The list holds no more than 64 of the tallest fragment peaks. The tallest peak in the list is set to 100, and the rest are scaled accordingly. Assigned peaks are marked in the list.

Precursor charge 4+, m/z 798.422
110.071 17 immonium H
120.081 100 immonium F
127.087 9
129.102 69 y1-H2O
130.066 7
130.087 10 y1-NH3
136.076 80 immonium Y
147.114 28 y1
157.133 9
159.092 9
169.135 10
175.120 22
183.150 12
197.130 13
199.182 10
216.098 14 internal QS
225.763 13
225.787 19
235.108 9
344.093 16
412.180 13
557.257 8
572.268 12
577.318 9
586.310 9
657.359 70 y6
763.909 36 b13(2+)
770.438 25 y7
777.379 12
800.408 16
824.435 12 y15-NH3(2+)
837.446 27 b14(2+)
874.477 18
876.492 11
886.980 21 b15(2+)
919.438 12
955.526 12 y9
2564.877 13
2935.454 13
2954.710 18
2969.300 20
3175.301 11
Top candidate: KVTVFQQPHYLANFVQSTFNALPADQVK
Probability correct: 0.90
Modifications: none
Theoretical neutral mass: 3189.6611 Da
Explained intensity: 59%
Backbone bonds with an ion: 7 of 27
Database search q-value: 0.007
Observed mass: 3189.659 Da

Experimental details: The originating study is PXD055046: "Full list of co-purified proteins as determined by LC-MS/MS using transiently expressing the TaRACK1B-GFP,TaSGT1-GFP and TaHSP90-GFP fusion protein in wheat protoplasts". Origin (species): Triticum aestivum. The sample: material: protoplasts; genotype: transient expression of TaSGT1-GFP; treatment: bait TaSGT1-GFP; time: 16 h after transfection; extract: immunoprecipitation eluate. Proteolytic enzyme: trypsin. The experiment used HCD for fragmentation.